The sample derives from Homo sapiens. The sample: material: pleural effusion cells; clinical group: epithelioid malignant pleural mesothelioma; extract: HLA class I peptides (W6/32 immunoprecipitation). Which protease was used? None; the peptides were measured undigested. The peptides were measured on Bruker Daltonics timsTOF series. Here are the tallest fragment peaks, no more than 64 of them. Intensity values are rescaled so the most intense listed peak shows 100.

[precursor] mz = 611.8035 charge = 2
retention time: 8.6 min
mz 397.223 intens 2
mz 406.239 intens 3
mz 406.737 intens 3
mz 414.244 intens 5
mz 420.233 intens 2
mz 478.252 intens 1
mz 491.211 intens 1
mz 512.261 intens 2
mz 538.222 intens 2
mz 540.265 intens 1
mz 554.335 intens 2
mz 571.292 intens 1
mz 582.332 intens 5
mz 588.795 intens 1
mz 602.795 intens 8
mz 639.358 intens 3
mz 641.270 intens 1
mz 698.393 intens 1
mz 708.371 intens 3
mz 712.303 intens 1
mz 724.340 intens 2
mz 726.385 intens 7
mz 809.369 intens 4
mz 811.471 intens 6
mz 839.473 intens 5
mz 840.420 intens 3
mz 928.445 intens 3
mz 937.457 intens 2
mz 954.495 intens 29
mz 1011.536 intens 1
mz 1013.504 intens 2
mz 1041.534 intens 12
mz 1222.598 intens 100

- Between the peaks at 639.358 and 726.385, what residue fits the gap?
  The peaks are 87.027 apart, matching serine (S) with residue mass 87.032.

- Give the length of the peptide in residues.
  It has 11 residues.

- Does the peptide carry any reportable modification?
  None.

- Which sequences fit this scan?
  REKPAGSIDSY (0.99)

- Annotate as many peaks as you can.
  397.223 = b3-NH3+, 414.244 = b3+, 420.233 = b8++, 512.261 = b10-H2O++, 554.335 = a5+, 582.332 = b5+, 602.795 = precursor-H2O++, 639.358 = b6+, 641.270 = y6+, 698.393 = a7+, 708.371 = b7-H2O+, 712.303 = y7+, 726.385 = b7+, 809.369 = y8+, 811.471 = a8+, 839.473 = b8+, 937.457 = y9+, 954.495 = b9+, 1041.534 = b10+, 1222.598 = precursor+